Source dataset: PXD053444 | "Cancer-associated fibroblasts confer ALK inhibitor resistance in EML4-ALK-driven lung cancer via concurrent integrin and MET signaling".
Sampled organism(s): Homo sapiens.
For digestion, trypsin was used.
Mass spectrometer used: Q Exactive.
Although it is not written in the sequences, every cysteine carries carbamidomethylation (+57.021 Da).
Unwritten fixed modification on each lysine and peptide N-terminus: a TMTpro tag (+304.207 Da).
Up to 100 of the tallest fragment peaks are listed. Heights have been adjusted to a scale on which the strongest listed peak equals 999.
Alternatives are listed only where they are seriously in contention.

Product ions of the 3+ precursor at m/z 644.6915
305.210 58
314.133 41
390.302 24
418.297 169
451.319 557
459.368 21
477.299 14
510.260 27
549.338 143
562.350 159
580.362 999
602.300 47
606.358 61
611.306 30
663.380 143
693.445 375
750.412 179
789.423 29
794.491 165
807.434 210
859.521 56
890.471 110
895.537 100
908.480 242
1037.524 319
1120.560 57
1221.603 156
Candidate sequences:
  IMGGSGTETTLEK - very high
Modified residues: only the fixed ones
Formula: C70[13C]14H144N16[15N]4O28S
Precursor mass error: -0.2 ppm
Matched intensity: 93%
Matched peaks:
a1	390.30
b1	418.30
y1	451.32
b2	549.34
y2-H2O	562.35
y2	580.36
b3	606.36
b4	663.38
y3	693.45
b5	750.41
b6-H2O	789.42
y4	794.49
b6	807.43
b7-H2O	890.47
y5	895.54
b7	908.48
b8	1037.52
b9-H2O	1120.56
b10-H2O	1221.60